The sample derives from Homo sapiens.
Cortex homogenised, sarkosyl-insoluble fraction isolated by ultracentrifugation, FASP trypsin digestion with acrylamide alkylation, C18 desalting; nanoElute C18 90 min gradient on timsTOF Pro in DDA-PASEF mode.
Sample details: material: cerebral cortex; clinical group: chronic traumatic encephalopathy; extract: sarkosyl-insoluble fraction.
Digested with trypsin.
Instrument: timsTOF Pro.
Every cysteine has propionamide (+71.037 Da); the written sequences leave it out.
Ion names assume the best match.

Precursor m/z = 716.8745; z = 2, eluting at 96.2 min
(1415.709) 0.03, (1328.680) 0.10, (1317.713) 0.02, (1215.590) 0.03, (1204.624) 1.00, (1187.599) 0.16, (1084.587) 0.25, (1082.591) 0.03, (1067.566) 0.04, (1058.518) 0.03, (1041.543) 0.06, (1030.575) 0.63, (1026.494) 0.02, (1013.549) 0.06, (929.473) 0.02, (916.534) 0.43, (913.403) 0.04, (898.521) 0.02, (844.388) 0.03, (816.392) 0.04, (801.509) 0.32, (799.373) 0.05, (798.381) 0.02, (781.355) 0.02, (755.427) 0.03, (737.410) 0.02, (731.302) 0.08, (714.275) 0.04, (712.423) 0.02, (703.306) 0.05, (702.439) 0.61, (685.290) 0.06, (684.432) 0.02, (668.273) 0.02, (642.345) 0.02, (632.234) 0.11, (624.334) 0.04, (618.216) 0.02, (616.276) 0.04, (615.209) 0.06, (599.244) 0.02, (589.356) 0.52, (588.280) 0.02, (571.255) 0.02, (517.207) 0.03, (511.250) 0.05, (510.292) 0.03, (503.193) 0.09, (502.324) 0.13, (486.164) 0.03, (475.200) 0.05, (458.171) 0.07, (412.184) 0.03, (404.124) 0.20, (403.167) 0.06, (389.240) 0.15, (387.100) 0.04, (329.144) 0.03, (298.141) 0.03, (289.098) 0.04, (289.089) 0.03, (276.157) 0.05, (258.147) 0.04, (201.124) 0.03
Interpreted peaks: y2 = 276.157; y3 = 389.240; y4 = 502.324; y5 = 589.356; y6 = 702.439; y7 = 801.509; y8 = 916.534; y9 = 1030.575; y10 = 1204.624; y11 = 1317.713; b3 = 403.167; b4 = 517.207; b5 = 632.234; b6 = 731.302; b7 = 844.388; y2-18 = 258.147; y6-18 = 684.432; y8-18 = 898.521; y9-17 = 1013.549; y10-17 = 1187.599; b5-17 = 615.209; b6-17 = 714.275; b8-18 = 913.403; b9-18 = 1026.494; a2 = 201.124; a6 = 703.306; a7 = 816.392; CN internal = 289.098; NDV internal = 329.144; CND internal = 404.124; CNDV internal = 503.193
Peptide call: DICNDVLSLLEK
Estimated confidence: 99%
Lower-ranked matches: -
Chemical formula: C61H105N15O22S; Calculated mass: 1431.7279 Da; Precursor mass error: +4.5 ppm; Matched intensity: 79%; Backbone bonds with an ion: 10 of 11; Source protein: 14-3-3 protein zeta/delta (YWHAZ, P63104); Location: 92-103; Organism: Homo sapiens; Precursor neutral mass: 1431.734 Da; Stretches of unproven order: E11-K12